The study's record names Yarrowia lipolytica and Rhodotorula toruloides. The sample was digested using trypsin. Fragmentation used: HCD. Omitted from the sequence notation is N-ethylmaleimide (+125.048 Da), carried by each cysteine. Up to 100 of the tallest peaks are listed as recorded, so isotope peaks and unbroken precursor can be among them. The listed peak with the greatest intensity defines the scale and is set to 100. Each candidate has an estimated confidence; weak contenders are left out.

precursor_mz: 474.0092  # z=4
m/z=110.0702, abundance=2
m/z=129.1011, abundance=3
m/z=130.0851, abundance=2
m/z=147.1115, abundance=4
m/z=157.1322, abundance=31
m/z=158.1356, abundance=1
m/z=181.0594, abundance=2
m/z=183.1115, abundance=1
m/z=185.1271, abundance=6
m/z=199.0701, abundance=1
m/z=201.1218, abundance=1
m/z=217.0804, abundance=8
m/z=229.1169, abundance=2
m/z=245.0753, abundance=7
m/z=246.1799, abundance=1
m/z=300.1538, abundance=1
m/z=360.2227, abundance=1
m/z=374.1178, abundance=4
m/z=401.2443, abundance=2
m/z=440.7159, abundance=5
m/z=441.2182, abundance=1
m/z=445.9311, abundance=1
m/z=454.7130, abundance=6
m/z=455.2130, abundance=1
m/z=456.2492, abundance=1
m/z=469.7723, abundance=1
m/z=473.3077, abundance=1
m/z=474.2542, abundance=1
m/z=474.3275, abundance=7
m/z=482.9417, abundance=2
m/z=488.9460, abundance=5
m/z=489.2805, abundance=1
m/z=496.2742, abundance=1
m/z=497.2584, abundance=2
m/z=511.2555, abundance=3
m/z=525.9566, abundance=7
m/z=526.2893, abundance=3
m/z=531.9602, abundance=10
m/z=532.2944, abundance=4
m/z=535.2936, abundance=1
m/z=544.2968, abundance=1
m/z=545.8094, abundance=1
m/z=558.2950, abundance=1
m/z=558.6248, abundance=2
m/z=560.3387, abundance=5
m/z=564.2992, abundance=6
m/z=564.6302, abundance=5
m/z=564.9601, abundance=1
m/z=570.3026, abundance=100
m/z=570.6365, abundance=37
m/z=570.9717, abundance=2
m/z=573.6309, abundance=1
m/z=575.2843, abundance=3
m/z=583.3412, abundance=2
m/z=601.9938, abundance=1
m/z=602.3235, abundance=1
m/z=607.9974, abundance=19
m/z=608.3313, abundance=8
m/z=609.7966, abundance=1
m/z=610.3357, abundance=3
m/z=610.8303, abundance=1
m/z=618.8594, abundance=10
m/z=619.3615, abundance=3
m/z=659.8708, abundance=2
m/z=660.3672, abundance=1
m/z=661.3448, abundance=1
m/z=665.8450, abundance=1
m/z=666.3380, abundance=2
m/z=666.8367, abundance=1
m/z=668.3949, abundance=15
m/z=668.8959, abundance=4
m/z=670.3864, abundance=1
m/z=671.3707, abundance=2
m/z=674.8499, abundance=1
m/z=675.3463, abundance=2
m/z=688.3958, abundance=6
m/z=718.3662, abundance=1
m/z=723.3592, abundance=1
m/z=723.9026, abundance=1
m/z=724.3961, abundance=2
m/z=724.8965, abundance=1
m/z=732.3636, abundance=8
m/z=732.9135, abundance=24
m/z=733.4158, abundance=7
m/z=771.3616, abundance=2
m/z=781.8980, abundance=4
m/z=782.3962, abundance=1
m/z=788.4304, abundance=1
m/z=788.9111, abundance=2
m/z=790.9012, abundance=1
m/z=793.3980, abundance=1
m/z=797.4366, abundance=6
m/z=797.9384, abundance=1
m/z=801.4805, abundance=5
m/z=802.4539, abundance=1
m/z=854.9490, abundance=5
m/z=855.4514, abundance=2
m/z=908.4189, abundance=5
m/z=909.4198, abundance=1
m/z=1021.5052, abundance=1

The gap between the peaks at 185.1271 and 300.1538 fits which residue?
The residue mass of aspartate (D) is 115.0269, which matches the gap of 115.0267.

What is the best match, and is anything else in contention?
ALDEEVARAHLQSLNVK (confidence 99%)

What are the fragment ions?
110.0702 imm(H), 129.1011 y1-H2O, 130.0851 y1-NH3, 147.1115 y1, 157.1322 a2, 158.1356 a2 isotope, 183.1115 internal-SL-H2O, 185.1271 b2, 201.1218 internal-SL, 217.0804 internal-DE-CO, 229.1169 internal-LD, 245.0753 internal-DE, 246.1799 y2, 300.1538 b3, 360.2227 y3, 374.1178 internal-DEE, 401.2443 y7 2+, 445.9311 y12 3+, 456.2492 y16 4+, 469.7723 y8 2+, 488.9460 y13 3+, 489.2805 y13 3+ isotope, 531.9602 y14 3+, 532.2944 y14 3+ isotope, 560.3387 y5, 570.3026 y15 3+, 570.6365 y15 3+ isotope, 570.9717 y15 3+ 2nd isotope, 583.3412 y10 2+, 607.9974 y16 3+, 608.3313 y16 3+ isotope, 618.8594 y11 2+, 619.3615 y11 2+ isotope, 668.3949 y12 2+, 668.8959 y12 2+ isotope, 670.3864 y6-H2O, 671.3707 y6-NH3, 688.3958 y6, 723.9026 y13-H2O 2+, 724.3961 y13-NH3 2+, 724.8965 y13-NH3 2+ isotope, 732.9135 y13 2+, 733.4158 y13 2+ isotope, 788.4304 y14-H2O 2+, 797.4366 y14 2+, 797.9384 y14 2+ isotope, 801.4805 y7, 854.9490 y15 2+, 855.4514 y15 2+ isotope